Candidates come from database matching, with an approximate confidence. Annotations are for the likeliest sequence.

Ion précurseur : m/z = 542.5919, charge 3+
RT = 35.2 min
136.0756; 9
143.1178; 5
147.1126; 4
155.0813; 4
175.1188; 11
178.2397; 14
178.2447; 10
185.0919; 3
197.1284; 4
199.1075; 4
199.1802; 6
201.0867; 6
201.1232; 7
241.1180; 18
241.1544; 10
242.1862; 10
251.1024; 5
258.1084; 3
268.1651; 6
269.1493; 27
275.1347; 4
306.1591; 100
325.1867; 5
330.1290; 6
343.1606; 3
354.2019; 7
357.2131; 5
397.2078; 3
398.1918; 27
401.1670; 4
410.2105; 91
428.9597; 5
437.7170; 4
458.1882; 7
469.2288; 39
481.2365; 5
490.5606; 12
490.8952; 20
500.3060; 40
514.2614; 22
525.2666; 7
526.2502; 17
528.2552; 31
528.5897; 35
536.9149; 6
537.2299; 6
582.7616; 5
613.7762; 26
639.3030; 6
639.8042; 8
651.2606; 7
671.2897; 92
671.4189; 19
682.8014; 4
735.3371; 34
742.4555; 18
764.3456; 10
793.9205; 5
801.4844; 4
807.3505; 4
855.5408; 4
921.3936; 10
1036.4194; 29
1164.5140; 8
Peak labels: imm Y = 136.08, y1 = 175.12, b2-NH3 = 268.17, y2 = 306.16, y6²⁺ = 410.21, y11³⁺ = 490.56, y11³⁺ iso1 = 490.90, int. EDLR = 514.26, p-NH3³⁺ = 536.91, y9²⁺ = 613.78, y10²⁺ = 671.29, y11²⁺ = 735.34, b6 = 807.35
Proposed peptide: [Carbamyl]-LKDYEDLREDMR 75%; alternatively none of these 25%
Neutral mass: 1624.754 Da

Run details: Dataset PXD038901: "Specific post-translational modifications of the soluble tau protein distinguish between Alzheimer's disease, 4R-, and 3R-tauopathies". The sample under study is from Homo sapiens. Proteolysis: trypsin. The fragmentation method was HCD, and the measurements were made on Orbitrap Fusion Lumos.